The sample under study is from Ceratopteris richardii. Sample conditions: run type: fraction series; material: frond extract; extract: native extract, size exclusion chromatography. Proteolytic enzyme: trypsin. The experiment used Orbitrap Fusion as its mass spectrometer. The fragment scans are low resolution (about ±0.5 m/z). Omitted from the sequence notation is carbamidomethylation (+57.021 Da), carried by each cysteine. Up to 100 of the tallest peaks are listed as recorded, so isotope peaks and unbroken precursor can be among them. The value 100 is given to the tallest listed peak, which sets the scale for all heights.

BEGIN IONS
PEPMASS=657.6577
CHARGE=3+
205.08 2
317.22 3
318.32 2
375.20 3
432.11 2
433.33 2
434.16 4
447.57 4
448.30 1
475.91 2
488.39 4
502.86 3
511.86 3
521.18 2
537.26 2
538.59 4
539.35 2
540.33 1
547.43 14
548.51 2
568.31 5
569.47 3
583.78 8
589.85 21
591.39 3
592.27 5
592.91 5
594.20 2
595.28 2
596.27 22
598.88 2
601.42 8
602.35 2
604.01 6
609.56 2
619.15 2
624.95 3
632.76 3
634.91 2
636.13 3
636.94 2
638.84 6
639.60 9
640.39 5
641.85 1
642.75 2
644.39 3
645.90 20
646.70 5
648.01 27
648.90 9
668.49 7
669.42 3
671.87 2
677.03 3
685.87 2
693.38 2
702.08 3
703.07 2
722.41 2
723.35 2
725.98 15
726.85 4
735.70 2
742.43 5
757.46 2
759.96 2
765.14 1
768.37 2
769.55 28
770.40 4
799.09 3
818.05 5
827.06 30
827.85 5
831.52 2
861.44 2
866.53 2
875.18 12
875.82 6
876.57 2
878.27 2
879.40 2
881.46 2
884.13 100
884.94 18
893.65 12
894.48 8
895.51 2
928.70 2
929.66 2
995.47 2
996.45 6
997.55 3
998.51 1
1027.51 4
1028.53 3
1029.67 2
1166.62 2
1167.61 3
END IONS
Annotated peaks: 375.20 y4+, 488.39 y5+ +L, 601.42 y6+ +I, 757.46 y8+ +GV, 511.86 y10++ +QH, 547.43 y11++ +A, 604.01 y12++ +L, 668.49 y13++ +E, 725.98 y14++ +D, 769.55 y15++ +S, 827.06 y16++ +D, 884.13 y17++ +N, 589.85 y17+++, 434.16 b4+, 878.27 b8+, 685.87 b13++, 742.43 b14++ +I, 799.09 b15++ +L, 875.18 y17-H2O++, 583.78 y17-H2O+++, 619.15 b6-NH3+, 602.35 y6+ M+1
Candidate: GFNDSDELAQHGVILGGNK [secure]
Modifications: none
Elemental formula: C84H131N25O30
Calculated monoisotopic mass: 1969.9494 Da
Cleavages seen: 12 of 18
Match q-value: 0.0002
Source protein: Profilin (KP509_09G056300, A0A8T2U1G6)
Position in protein: 54-72
Taxon: Ceratopteris richardii
Residues whose order the peaks leave open: G1-F2, Q10-H11, G12-V13, G16-K19